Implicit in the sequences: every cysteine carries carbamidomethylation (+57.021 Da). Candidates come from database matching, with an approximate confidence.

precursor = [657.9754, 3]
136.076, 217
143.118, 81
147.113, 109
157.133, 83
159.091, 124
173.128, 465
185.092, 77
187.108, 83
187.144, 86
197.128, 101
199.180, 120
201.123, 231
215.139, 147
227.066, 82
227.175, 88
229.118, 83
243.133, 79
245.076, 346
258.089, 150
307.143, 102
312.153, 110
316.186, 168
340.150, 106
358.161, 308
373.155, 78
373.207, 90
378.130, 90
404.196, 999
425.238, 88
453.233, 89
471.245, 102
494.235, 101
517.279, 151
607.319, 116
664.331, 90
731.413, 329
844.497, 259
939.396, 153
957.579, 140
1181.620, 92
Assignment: EHINLGCDVDFDIAGPSI (confidence 0.90)
PTMs: only the fixed ones; Formula: C85H130N22O30S; Monoisotopic mass: 1970.9044 Da; Intensity explained: 13%; Bond coverage: 5 of 17; Source protein: Non-selective voltage-gated ion channel VDAC1 (Vdac1, Q60932); Position in protein: 134-151; Taxon: Mus musculus; Order not fixed by the main ion series: E1-N4, G6-D8, V9-A14, P16-I18
Fragment assignments:
mz,ion
316.19,y3
373.21,y4
494.24,b4
607.32,b5
939.40,b8
201.12,y2-H2O

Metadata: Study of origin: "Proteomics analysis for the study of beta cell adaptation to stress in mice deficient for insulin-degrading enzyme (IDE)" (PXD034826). Taxon: Mus musculus. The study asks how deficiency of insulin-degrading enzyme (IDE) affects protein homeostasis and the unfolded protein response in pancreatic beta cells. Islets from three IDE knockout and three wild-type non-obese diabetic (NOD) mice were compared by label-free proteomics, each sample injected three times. enzyme=trypsin. Instrument of acquisition: timsTOF. These are deconvoluted peaks, so an ion of higher charge, the precursor included, can appear at its 1+ m/z.